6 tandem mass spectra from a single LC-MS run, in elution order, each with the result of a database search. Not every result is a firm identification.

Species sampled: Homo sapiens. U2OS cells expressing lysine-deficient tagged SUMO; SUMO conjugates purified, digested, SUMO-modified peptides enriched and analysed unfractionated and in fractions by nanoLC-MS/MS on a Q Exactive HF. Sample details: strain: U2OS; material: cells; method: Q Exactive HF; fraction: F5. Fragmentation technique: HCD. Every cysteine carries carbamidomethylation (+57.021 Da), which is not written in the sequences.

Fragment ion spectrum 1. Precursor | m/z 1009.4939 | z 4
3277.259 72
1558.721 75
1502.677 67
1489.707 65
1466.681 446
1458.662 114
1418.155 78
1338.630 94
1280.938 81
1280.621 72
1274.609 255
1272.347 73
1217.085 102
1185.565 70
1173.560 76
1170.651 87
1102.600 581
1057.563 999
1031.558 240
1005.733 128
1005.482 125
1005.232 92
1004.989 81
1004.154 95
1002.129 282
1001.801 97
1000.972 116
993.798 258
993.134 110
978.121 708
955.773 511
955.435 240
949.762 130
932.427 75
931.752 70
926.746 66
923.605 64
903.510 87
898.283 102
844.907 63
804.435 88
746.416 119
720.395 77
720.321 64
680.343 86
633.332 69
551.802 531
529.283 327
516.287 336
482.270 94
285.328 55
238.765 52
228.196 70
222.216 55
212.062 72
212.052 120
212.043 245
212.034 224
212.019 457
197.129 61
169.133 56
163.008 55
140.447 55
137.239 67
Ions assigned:
633.332 y6
746.416 y7
1057.563 y10
529.283 y10^2
1170.651 y11
1173.560 y22^2
1217.085 y23^2
1418.155 y27^2
1466.681 y28^2
978.121 y28^3
1001.801 y29^3
197.129 b2
482.270 b4
804.435 b7
903.510 b8
1031.558 b9
516.287 b9^2
1102.600 b10
551.802 b10^2
680.343 b12^2
844.907 b16^2
931.752 b26^3
955.435 b27^3
993.134 b28^3
169.133 a2
1004.989 parent-NH3^4
955.773 b27^3 iso1
1002.129 y29^3 iso1
1005.232 parent-NH3^4 iso1
1005.482 parent-NH3^4 iso2
1005.733 parent-NH3^4 iso3
Best hit: PVERPPQVQAPCGANSSSGTSYHEQQALPVDLSNSGIR isolated at M+1
P(correct): 0.85

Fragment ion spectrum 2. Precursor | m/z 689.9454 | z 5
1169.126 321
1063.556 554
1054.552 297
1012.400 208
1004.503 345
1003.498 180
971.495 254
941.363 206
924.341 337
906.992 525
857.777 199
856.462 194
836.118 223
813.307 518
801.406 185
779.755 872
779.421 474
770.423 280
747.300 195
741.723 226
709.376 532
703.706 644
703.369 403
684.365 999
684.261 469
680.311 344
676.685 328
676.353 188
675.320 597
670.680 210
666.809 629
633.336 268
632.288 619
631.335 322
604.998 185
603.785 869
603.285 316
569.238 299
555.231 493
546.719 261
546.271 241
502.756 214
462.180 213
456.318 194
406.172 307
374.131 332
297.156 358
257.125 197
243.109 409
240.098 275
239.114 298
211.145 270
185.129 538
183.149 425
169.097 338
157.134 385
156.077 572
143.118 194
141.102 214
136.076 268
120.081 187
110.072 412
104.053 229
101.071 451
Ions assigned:
156.077 y1
243.109 y2
406.172 y3
569.238 y4
684.261 y5
813.307 y6
941.363 y7
1012.400 y8
555.231 y9^2
185.129 b2
676.353 b17^3
1063.556 b18^2
709.376 b18^3
741.723 b19^3
779.421 b20^3
924.341 y7-NH3
462.180 y7-H2O^2
546.719 y9-NH3^2
1054.552 b18-H2O^2
157.134 a2
297.156 int(PAQ)
101.071 imm. Q
110.072 imm. H
136.076 imm. Y
676.685 b17^3 iso1
779.755 b20^3 iso1
Best hit: LALEQQQWLHAHHPLHSVPLPAQEDYYSH isolated at M+1
P(correct): 0.90

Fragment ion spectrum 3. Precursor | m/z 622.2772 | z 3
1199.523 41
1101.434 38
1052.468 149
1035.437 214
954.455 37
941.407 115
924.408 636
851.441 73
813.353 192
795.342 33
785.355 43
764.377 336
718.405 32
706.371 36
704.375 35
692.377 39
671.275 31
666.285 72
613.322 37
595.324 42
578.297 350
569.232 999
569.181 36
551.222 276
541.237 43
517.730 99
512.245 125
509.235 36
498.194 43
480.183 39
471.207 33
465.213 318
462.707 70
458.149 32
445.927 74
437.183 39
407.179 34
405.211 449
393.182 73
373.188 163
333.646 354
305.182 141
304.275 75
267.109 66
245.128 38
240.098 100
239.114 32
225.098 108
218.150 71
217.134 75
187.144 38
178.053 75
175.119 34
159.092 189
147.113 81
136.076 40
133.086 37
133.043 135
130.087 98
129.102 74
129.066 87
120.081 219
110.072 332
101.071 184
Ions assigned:
147.113 y1
218.150 y2
305.182 y3
465.213 y4
578.297 y5
764.377 y6
924.408 y7
462.707 y7^2
1052.468 y8
225.098 b2
498.194 b5
569.232 b6
666.285 b7
333.646 b7^2
813.353 b8
407.179 b8^2
941.407 b9
471.207 b9^2
1101.434 b10
551.222 b10^2
129.102 y1-H2O
130.087 y1-NH3
1035.437 y8-NH3
517.730 y8-H2O^2
480.183 b5-H2O
795.342 b8-H2O
541.237 a6
785.355 a8
217.134 int(PF-CO)
239.114 int(HT)
245.128 int(PF)
373.188 int(PFQ)
101.071 imm. Q
110.072 imm. H
120.081 imm. F
133.043 imm. C(cam)
159.092 imm. W
Best hit: SHTGDAPFQCWLCSAK
P(correct): 0.99

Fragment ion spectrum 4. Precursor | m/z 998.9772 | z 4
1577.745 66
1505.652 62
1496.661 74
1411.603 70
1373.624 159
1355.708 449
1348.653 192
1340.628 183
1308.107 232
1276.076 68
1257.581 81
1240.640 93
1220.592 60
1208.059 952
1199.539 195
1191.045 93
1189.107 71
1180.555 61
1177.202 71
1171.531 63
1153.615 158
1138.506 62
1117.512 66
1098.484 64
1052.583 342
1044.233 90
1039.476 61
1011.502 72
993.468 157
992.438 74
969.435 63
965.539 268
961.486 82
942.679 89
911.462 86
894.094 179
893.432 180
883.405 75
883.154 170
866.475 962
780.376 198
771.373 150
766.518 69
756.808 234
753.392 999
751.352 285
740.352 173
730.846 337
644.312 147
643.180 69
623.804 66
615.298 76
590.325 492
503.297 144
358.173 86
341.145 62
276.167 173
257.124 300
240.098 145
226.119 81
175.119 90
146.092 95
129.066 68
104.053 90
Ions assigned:
175.119 y1
276.167 y2
503.297 y4
590.325 y5
753.392 y6
866.475 y7
965.539 y8
1052.583 y9
1153.615 y10
1240.640 y11
1208.059 y21^2
1257.581 y22^2
1308.107 y23^2
1373.624 y24^2
1199.539 y21-NH3^2
104.053 imm. M
Best hit: SEKKSSPFKDLMTVPESRDEEMSNSTSVIYSNLTR
P(correct): 0.90

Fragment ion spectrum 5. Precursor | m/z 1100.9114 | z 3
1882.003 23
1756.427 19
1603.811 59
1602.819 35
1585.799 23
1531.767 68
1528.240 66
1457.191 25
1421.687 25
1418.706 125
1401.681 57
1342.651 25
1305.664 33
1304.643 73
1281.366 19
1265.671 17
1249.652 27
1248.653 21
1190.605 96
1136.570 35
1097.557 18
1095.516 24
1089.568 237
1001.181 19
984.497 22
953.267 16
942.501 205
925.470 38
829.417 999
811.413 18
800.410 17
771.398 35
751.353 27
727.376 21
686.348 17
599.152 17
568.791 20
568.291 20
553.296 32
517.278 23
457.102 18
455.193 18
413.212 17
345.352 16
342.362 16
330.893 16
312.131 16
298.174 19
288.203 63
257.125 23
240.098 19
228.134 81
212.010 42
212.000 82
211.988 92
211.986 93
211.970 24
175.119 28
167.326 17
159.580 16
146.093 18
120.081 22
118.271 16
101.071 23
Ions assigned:
175.119 y1
288.203 y2
517.278 y4
829.417 y7
942.501 y8
1089.568 y9
1190.605 y10
1304.643 y11
1418.706 y12
1531.767 y13
1602.819 y14
811.413 y7-H2O
925.470 y8-NH3
1401.681 y12-NH3
1585.799 y14-NH3
228.134 int(LN)
298.174 int(LPS)
413.212 int(AINN)
101.071 imm. Q
120.081 imm. F
1603.811 y14 iso1
Best hit: EITKLNPDIKLFEGVAINNTFLPSQNDLR isolated at M+1
P(correct): 0.45
Alternative assignments: EITKLN[Deamidated]PDIKLFEGVAINNTFLPSQNDLR (0.45)
Either deamidation, or the instrument picked a heavier isotope.

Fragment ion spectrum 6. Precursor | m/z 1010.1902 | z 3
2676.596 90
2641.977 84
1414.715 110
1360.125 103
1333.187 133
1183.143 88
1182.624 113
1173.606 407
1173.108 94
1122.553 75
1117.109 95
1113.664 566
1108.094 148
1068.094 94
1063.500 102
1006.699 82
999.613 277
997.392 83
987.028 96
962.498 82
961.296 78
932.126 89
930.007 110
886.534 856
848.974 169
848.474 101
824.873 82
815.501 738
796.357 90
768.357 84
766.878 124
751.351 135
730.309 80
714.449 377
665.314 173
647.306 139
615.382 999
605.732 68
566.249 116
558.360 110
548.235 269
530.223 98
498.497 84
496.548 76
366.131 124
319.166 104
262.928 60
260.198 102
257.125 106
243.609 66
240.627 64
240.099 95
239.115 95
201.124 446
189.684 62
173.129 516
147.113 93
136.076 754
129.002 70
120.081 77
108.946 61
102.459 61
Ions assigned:
147.113 y1
260.198 y2
558.360 y5
615.382 y6
714.449 y7
815.501 y8
886.534 y9
999.613 y10
1113.664 y11
173.129 int(SL-CO)
201.124 int(SL)
366.131 int(YSD)
136.076 imm. Y
Best hit: STQRSLYSDVMLENYKNLATVGGQIIK
P(correct): 0.90